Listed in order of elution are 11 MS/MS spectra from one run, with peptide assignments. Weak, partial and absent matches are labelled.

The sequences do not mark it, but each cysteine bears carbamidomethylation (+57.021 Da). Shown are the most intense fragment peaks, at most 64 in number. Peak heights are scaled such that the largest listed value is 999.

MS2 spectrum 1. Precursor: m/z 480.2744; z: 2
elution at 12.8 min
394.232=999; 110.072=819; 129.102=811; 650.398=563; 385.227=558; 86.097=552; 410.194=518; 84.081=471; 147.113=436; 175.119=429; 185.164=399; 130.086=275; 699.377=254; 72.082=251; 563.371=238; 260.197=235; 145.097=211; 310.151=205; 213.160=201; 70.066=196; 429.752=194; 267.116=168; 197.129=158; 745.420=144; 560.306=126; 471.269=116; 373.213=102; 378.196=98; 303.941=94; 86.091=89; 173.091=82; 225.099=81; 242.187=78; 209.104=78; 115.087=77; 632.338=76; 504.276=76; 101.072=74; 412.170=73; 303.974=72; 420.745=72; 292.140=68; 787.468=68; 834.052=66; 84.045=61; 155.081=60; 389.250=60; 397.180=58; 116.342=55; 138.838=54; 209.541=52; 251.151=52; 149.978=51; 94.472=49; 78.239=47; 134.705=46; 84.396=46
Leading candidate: TAHSLFKR (confidence 0.99)
Precursor mass error: -0.6 ppm; Bond coverage: 5 of 7
Ions assigned: 84.081 is immonium K-NH3, 86.097 is immonium L/I, 110.072 is immonium H, 145.097 is a2, 155.081 is b2-H2O, 173.091 is b2, 175.119 is y1, 209.104 is AH internal, 225.099 is HS internal, 292.140 is b3-H2O, 310.151 is b3, 385.227 is y6-H2O^2, 394.232 is y6^2, 397.180 is b4, 420.745 is y7-H2O^2, 429.752 is y7^2, 471.269 is parent-H2O^2, 563.371 is y4, 650.398 is y5, 787.468 is y6

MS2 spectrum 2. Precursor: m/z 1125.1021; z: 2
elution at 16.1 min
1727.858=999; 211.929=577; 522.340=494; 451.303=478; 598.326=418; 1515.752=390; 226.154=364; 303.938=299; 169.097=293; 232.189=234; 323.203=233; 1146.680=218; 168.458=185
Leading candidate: APPKKPDSKEPVVYDTHVNK (confidence 0.60)
Ions assigned: 169.097 is b2, 226.154 is PK internal, 451.303 is PPKK internal, 522.340 is b5, 598.326 is y5, 1515.752 is y13, 1727.858 is y15

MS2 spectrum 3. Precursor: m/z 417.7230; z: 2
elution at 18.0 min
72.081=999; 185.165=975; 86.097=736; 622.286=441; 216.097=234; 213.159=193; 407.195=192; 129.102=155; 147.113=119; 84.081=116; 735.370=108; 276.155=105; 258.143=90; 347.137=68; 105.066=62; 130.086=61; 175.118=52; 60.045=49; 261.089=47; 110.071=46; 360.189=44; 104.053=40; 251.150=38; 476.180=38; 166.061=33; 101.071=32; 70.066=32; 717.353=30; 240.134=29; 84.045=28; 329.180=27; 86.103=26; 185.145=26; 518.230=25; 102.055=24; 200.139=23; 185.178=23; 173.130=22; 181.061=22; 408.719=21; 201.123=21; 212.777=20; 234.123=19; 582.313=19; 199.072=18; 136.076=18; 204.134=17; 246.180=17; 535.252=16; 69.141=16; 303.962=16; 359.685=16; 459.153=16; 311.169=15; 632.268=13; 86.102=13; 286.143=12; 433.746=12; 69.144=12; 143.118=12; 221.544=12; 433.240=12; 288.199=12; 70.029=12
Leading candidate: VLSQMEK (confidence 0.99)
Precursor mass error: -0.3 ppm; Bond coverage: 6 of 6
Ions assigned: 60.045 is immonium S, 72.081 is immonium V, 84.045 is immonium E-H2O, 84.081 is immonium K-NH3, 86.097 is immonium L/I, 101.071 is immonium Q, 102.055 is immonium E, 104.053 is immonium M, 129.102 is y1-H2O, 130.086 is y1-NH3, 147.113 is y1, 173.130 is LS-CO internal, 185.165 is a2, 201.123 is LS internal, 213.159 is b2, 216.097 is SQ internal, 258.143 is y2-H2O, 261.089 is ME internal, 276.155 is y2, 311.169 is LSQ-H2O internal, 329.180 is LSQ internal, 347.137 is SQM internal, 407.195 is y3, 408.719 is parent-H2O^2, 476.180 is SQME internal, 518.230 is y4-NH3, 535.252 is y4, 622.286 is y5, 717.353 is y6-H2O, 735.370 is y6

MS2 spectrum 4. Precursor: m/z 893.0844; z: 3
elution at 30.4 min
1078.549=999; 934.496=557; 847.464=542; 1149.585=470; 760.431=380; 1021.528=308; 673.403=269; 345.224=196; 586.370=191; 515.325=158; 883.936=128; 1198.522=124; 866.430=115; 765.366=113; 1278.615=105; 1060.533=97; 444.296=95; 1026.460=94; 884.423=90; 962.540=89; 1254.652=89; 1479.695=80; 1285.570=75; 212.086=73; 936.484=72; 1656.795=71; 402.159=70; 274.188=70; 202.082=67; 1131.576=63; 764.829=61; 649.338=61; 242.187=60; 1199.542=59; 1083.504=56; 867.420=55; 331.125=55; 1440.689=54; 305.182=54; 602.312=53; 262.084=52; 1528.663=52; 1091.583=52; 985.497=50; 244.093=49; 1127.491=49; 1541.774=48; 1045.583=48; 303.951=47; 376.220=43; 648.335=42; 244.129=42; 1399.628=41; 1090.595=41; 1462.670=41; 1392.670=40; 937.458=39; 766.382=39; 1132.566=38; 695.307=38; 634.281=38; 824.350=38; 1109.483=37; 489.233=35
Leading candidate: LKDSGTYTCTASNEAGSSSSSAAVAVR (confidence 0.99)
Precursor mass error: +0.6 ppm; Bond coverage: 21 of 26
Ions assigned: 202.082 is SN internal, 242.187 is b2, 244.093 is NE internal, 244.129 is KD internal, 262.084 is TC internal, 274.188 is y2, 331.125 is SNE internal, 345.224 is y3, 402.159 is ASNE internal, 444.296 is y4, 515.325 is y5, 586.370 is y6, 602.312 is b6, 634.281 is b12-H2O^2, 673.403 is y7, 760.431 is y8, 764.829 is b14^2, 765.366 is b7, 847.464 is y9, 866.430 is b8, 934.496 is y10, 1021.528 is y11, 1026.460 is b9, 1060.533 is y12-H2O, 1078.549 is y12, 1109.483 is b10-H2O, 1127.491 is b10, 1131.576 is y13-H2O, 1132.566 is y13-NH3, 1149.585 is y13, 1198.522 is b11, 1278.615 is y14, 1285.570 is b12, 1392.670 is y15, 1399.628 is b13, 1462.670 is y16-NH3, 1479.695 is y16, 1528.663 is b14

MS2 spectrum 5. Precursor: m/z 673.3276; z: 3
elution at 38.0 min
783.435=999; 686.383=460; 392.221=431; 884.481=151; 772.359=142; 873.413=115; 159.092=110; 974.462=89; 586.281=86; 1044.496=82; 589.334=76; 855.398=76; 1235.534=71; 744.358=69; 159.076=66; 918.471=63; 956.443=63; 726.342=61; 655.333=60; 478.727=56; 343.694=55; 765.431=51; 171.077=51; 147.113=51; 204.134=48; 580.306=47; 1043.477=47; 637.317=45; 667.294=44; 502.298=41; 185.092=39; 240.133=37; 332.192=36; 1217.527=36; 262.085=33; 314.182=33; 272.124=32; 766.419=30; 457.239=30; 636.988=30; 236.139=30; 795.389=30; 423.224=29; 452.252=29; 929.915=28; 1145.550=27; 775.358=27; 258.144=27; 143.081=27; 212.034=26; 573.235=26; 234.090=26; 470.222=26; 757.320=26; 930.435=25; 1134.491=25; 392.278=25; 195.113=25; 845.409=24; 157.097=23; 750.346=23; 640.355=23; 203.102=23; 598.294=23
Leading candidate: KAAADEWTTCTPPSGLQGK (confidence 0.99)
Precursor mass error: +1.7 ppm; Bond coverage: 13 of 18
Ions assigned: 143.081 is AA internal, 147.113 is y1, 157.097 is PS-CO internal, 159.092 is immonium W, 185.092 is PS internal, 195.113 is PP internal, 203.102 is TT internal, 204.134 is y2, 234.090 is TC-CO internal, 240.133 is SGL-H2O internal, 258.144 is SGL internal, 262.085 is TC internal, 314.182 is y3-H2O, 332.192 is y3, 343.694 is y7^2, 392.221 is y8^2, 452.252 is PPSGL internal, 457.239 is b5, 478.727 is b9-H2O^2, 502.298 is y5, 580.306 is PPSGLQ internal, 586.281 is b6, 589.334 is y6, 686.383 is y7, 765.431 is y8-H2O, 766.419 is y8-NH3, 772.359 is b7, 783.435 is y8, 845.409 is a8, 855.398 is b8-H2O, 873.413 is b8, 884.481 is y9, 956.443 is b9-H2O, 974.462 is b9, 1134.491 is b10, 1145.550 is y11, 1217.527 is b11-H2O, 1235.534 is b11

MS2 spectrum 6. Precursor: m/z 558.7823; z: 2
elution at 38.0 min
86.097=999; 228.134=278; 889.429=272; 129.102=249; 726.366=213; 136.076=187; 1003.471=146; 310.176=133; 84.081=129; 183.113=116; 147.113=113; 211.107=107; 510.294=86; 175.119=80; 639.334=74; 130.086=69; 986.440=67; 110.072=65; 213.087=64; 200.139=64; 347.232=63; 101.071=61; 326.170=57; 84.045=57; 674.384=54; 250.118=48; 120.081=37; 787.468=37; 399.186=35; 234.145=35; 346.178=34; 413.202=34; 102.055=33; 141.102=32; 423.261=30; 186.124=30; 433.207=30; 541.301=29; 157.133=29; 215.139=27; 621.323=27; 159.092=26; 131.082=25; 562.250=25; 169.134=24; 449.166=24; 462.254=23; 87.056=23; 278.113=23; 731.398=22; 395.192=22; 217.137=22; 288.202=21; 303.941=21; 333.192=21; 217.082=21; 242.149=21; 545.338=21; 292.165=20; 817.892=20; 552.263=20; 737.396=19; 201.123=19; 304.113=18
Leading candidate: INYSESLYK (confidence 0.99)
Precursor mass error: +0.1 ppm; Bond coverage: 8 of 8
Ions assigned: 84.045 is immonium E-H2O, 84.081 is immonium K-NH3, 86.097 is immonium L/I, 87.056 is immonium N, 102.055 is immonium E, 129.102 is y1-H2O, 130.086 is y1-NH3, 136.076 is immonium Y, 147.113 is y1, 183.113 is SL-H2O internal, 200.139 is a2, 201.123 is SL internal, 211.107 is b2-NH3, 217.082 is SE internal, 228.134 is b2, 250.118 is NY-CO internal, 278.113 is NY internal, 292.165 is y2-H2O, 304.113 is SES internal, 310.176 is y2, 423.261 is y3, 510.294 is y4, 621.323 is y5-H2O, 639.334 is y5, 726.366 is y6, 889.429 is y7, 986.440 is y8-NH3, 1003.471 is y8

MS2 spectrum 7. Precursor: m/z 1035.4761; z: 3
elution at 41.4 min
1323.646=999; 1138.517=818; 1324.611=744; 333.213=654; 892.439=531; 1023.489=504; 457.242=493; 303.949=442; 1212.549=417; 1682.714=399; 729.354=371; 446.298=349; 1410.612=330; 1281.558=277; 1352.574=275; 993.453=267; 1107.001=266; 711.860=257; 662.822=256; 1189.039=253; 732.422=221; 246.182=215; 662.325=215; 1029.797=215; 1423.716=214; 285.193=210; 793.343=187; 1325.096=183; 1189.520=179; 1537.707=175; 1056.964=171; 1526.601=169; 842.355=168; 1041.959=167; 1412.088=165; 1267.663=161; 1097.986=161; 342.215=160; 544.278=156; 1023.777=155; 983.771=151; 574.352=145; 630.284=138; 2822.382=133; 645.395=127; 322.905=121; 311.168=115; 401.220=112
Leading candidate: VGKGDSGQYTCQATNDVGKDMCSAQLSVK (confidence 0.99)
Precursor mass error: +1.8 ppm; Bond coverage: 20 of 28
Ions assigned: 246.182 is y2, 285.193 is b3, 333.213 is y3, 342.215 is b4, 446.298 is y4, 457.242 is b5, 544.278 is b6, 574.352 is y5, 645.395 is y6, 662.325 is y12^2, 662.822 is y12^2 13C, 711.860 is y13^2, 729.354 is b8, 732.422 is y7, 892.439 is y8, 993.453 is b10, 1023.489 is y9, 1029.797 is parent-NH3^3, 1097.986 is b21-H2O^2, 1107.001 is b21^2, 1138.517 is y10, 1281.558 is b12, 1323.646 is y12, 1324.611 is y24^2, 1352.574 is b13, 1410.612 is y26^2, 1537.707 is y14, 1682.714 is b16

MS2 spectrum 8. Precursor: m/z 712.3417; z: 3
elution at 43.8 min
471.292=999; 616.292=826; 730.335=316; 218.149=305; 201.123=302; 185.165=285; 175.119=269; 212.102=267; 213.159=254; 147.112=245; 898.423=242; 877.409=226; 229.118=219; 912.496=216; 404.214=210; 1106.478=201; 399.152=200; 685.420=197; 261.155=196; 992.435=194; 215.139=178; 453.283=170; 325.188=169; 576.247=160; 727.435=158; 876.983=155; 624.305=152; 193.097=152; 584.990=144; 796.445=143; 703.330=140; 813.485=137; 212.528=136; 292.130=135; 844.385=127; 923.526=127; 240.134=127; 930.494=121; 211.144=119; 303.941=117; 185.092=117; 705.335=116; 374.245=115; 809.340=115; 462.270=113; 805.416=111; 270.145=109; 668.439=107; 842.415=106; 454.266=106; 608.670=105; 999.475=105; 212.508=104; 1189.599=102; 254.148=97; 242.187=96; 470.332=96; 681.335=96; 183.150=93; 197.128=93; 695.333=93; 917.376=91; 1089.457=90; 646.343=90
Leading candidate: VELKGTVCAANDFNPDADAK (confidence 0.99)
Precursor mass error: +1.5 ppm; Bond coverage: 10 of 19
Ions assigned: 147.112 is y1, 201.123 is a2, 218.149 is y2, 229.118 is b2, 399.152 is PDAD internal, 404.214 is y4, 616.292 is y6, 727.435 is b7, 730.335 is y7, 877.409 is y8, 992.435 is y9, 1089.457 is y10-NH3, 1106.478 is y10

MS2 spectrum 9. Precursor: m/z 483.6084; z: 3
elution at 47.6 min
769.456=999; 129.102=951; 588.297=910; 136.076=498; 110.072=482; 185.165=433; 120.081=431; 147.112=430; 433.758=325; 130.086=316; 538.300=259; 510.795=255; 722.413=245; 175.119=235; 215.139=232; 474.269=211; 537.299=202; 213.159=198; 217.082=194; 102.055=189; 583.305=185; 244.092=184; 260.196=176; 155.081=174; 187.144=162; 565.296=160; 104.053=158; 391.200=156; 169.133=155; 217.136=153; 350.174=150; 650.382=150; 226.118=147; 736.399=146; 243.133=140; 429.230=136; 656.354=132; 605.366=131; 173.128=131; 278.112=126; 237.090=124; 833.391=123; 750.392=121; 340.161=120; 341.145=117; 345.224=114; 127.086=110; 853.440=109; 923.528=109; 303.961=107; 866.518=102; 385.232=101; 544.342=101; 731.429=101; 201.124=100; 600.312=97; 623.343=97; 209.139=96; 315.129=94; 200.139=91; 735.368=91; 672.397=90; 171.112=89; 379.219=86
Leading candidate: VLDTPGPPQNLAVK (confidence 0.99)
Precursor mass error: -0.1 ppm; Bond coverage: 8 of 13
Ions assigned: 129.102 is y1-H2O, 130.086 is y1-NH3, 147.112 is y1, 185.165 is a2, 213.159 is b2, 340.161 is PQN internal, 385.232 is y7^2, 429.230 is b4, 433.758 is y8^2, 510.795 is y10^2, 544.342 is y5, 565.296 is b6-H2O, 583.305 is b6, 672.397 is y6, 769.456 is y7, 866.518 is y8, 923.528 is y9

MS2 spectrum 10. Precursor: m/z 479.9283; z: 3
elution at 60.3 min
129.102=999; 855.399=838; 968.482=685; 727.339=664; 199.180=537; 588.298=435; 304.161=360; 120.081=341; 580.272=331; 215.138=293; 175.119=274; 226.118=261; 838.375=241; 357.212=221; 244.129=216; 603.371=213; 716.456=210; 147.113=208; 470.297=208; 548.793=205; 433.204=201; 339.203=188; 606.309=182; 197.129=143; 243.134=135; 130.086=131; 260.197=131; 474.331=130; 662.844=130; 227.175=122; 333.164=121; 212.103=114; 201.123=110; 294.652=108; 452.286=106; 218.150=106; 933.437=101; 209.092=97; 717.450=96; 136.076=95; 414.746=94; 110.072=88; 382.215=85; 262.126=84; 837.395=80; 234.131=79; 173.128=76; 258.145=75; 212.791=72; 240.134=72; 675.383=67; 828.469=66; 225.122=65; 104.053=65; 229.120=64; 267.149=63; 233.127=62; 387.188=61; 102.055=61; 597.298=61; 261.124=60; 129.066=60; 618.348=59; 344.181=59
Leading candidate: ILDKLQFFEER (confidence 0.99)
Precursor mass error: -2.3 ppm; Bond coverage: 10 of 10
Ions assigned: 102.055 is immonium E, 120.081 is immonium F, 175.119 is y1, 199.180 is a2, 201.123 is LD-CO internal, 227.175 is b2, 229.120 is LD internal, 244.129 is DK internal, 304.161 is y2, 357.212 is LDK internal, 433.204 is y3, 452.286 is b4-H2O, 470.297 is b4, 548.793 is y8^2, 580.272 is y4, 597.298 is y9-H2O^2, 606.309 is y9^2, 662.844 is y10^2, 727.339 is y5, 837.395 is y6-H2O, 838.375 is y6-NH3, 855.399 is y6, 968.482 is y7

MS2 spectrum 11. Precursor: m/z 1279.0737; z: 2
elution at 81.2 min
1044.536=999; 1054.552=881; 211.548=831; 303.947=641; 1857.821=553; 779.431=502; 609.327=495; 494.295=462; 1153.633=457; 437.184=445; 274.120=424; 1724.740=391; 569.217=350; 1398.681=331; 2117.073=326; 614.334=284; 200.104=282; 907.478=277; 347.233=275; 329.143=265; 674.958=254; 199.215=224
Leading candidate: EEAQEIDCNDEAVFQAVDFSLK (confidence 0.90)
Precursor mass error: +0.1 ppm; Bond coverage: 8 of 21
Ions assigned: 200.104 is AQ internal, 329.143 is EAQ internal, 347.233 is y3, 494.295 is y4, 569.217 is b5-H2O, 609.327 is y5, 779.431 is y7, 907.478 is y8, 1054.552 is y9, 1153.633 is y10, 1857.821 is y16

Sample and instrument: Organism: Mus musculus. Tissue proteins run briefly into an SDS-PAGE gel, single band excised, trypsin digested; label-free shotgun LC-MS/MS on a Q Exactive HF; Mascot search against mouse SwissProt. The digest was prepared with trypsin. Recorded with HCD fragmentation (instrument: Q Exactive HF).